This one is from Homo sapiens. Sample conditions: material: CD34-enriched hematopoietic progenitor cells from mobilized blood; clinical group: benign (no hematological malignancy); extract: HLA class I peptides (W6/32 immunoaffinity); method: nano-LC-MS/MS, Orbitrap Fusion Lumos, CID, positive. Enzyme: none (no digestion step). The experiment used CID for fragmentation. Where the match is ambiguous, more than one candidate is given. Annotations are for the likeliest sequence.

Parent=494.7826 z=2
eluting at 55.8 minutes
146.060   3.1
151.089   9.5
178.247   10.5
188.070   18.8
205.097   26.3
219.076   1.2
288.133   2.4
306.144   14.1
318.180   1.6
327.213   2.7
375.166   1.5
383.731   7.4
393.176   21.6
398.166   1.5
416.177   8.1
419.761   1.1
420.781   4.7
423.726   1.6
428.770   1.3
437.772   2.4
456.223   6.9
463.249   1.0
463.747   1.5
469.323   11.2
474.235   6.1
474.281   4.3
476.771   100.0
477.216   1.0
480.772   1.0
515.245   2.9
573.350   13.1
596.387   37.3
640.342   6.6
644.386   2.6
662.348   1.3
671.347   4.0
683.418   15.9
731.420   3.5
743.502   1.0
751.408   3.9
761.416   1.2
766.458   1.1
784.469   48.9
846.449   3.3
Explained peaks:
y1: 205.097
y2: 306.144
y3: 393.176
y6: 662.348
y7: 761.416
b3: 327.213
b6: 596.387
b7: 683.418
b8: 784.469
y2-H2O: 288.133
y3-H2O: 375.166
y4-H2O: 474.235
b8-H2O: 766.458
b8-H2O^2: 383.731
Likeliest peptide: RAVGLVSTW (firm)
Modified residues: none
Molecular formula: C45H73N13O12
Explained intensity: 45%
Backbone bonds with an ion: 5 of 8
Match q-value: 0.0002
Protein match: FYVE, RhoGEF and PH domain-containing protein 3 (FGD3, Q5JSP0)
Residues: 256-264
Neutral mass: 987.551 Da
Order taken from the database: R1-A2, G4-V6
Further peaks fit a co-eluting peptide: AADSAVRLW [z=2] - y2 318.180, b5 416.177, y3 474.281, b6 515.245, y4 573.350, y5 644.386, b7 671.347, y6 731.420, y7 846.449